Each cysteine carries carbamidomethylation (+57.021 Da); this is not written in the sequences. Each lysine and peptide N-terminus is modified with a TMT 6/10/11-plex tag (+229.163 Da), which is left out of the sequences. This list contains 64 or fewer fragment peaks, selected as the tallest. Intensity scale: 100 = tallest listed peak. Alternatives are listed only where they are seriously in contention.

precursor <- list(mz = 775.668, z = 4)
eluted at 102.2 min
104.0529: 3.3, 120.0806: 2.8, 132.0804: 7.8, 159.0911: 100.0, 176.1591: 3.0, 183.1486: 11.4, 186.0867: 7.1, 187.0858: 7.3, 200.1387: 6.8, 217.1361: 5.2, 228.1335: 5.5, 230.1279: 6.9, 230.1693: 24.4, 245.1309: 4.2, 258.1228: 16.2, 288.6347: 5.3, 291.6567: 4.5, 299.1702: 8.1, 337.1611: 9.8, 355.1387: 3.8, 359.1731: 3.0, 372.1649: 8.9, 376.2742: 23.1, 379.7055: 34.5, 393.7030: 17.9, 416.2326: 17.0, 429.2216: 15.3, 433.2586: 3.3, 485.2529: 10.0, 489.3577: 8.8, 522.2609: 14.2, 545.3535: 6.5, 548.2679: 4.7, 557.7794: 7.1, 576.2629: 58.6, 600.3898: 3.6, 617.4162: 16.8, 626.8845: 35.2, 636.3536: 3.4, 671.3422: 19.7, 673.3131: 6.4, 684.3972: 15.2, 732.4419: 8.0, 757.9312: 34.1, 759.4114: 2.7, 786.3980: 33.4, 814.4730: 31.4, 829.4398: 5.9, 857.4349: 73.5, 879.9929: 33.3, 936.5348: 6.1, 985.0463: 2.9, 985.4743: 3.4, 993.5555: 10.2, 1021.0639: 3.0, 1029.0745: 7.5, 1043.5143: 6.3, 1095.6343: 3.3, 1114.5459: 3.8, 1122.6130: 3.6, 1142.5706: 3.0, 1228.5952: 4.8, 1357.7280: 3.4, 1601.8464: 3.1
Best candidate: ADCPIAWANLMLFDYKDQLK
Estimated probability: 99%
Modified residues: only the fixed ones; Molecular formula: C134[13C]12H226N29[15N]3O37S2; Monoisotopic mass: 3098.6542 Da; Bonds covered: 18 of 19; Observed mass: 3098.643 Da; Residues whose order the peaks leave open: A1-D2
Peak labels:
376.2742  y1 +K
489.3577  y2 +L
617.4162  y3 +Q
732.4419  y4 +D
545.3535  y5++ +K
626.8845  y6++ +Y
684.3972  y7++ +D
757.9312  y8++ +F
814.4730  y9++ +L
879.9929  y10++ +M
936.5348  y11++ +L
993.5555  y12++ +N
1029.0745  y13++ +A
416.2326  b2 +AD
576.2629  b3 +C
673.3131  b4 +P
786.3980  b5 +I
857.4349  b6 +A
1043.5143  b7 +W
1114.5459  b8 +A
1228.5952  b9 +N
600.3898  y3-NH3
985.0463  y12-NH3++
548.2679  a3
829.4398  a6
186.0867  int. AN
200.1387  int. NL-CO
217.1361  int. LM-CO
228.1335  int. NL
230.1279  int. AW-CO
245.1309  int. LM
258.1228  int. AW
299.1702  int. ANL
359.1731  int. NLM
372.1649  int. WAN
636.3536  int. DYK
104.0529  immonium M
120.0806  immonium F
159.0911  immonium W
230.1693  tag ion

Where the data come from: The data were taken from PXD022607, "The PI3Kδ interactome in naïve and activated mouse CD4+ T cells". Derived from Mus musculus. The sample: material: CD4+ T cell blasts; extract: streptavidin affinity purification; mixed: p110δ-AviTag vs control pull-down, unstimulated vs TCR-stimulated. The protein sample was treated with trypsin for digestion. For these measurements the instrument was Q Exactive Plus and fragmentation was done by HCD.